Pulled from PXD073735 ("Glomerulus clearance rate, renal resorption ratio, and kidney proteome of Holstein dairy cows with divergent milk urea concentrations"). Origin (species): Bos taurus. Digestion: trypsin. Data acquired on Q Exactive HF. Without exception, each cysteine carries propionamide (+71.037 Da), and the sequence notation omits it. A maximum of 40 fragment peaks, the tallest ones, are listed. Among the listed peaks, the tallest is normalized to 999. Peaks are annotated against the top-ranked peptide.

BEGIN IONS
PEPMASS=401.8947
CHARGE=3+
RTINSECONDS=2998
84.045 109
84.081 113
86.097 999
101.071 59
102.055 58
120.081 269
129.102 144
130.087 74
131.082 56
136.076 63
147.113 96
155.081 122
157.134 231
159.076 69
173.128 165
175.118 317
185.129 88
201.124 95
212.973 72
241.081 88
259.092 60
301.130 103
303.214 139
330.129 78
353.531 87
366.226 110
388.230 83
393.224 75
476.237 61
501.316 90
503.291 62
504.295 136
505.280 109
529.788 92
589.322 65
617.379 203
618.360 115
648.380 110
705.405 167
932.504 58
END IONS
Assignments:
| m/z | ion |
|---|---|
| 175.118 | y1 |
| 303.214 | y2 |
| 505.280 | y4 |
| 618.360 | y5 |
| 366.226 | y6(2+) |
| 932.504 | y8 |
| 159.076 | b2 |
| 131.082 | a2 |
| 84.081 | immonium K-NH3 |
| 86.097 | immonium L/I |
Likeliest peptide: ASINSLLSDKR [high]
Formula: C50H90N16O18
Calculated monoisotopic mass: 1202.6619 Da
Precursor mass error: +0.3 ppm
Bonds covered: 7 of 10
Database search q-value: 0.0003
Residues the ladder does not order: A1-S2, N4-S5, S8-D9